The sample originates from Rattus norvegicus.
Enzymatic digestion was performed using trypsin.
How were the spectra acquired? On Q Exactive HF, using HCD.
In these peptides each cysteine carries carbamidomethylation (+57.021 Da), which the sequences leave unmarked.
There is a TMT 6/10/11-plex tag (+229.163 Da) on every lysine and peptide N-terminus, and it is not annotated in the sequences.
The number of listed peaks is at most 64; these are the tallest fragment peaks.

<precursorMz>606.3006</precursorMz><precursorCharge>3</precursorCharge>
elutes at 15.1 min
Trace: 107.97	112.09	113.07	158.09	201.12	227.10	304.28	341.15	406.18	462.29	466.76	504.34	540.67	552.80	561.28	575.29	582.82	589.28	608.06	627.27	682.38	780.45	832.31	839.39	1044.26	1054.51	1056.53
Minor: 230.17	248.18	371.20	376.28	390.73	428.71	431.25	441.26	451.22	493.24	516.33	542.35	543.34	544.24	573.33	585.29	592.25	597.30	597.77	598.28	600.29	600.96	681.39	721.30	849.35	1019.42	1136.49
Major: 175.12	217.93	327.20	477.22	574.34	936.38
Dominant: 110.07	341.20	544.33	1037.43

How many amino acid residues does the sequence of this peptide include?
14 residues in total.

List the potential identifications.
#1 SNLHVTSQEDAACR (secure, 99%)

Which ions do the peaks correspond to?
H immonium = 110.07 | R-NH3 immonium = 112.09 | y1-NH3 = 158.09 | y1 = 175.12 | internal VT = 201.12 | cleaved tag = 230.17 | b4++ = 341.20 | b5++ = 390.73 | y3 = 406.18 | b2 = 431.25 | b6++ = 441.26 | y4 = 477.22 | a3 = 516.33 | b3 = 544.33 | y5 = 592.25 | precursor-H2O+++ = 600.29 | b4 = 681.39 | y6 = 721.30 | b5 = 780.45 | y7-NH3 = 832.31 | y7 = 849.35 | y8 = 936.38 | y9-H2O = 1019.42 | y9 = 1037.43 | y10 = 1136.49

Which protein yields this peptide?
Enhancer trap locus 4 (Etl4, A0A8I6GEH8), residues 80 to 93.

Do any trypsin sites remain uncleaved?
The peptide contains none.

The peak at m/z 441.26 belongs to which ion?
The annotation at m/z 441.26 is b6++, which stands for the first 6 residues (SNLHVT), charge 2+.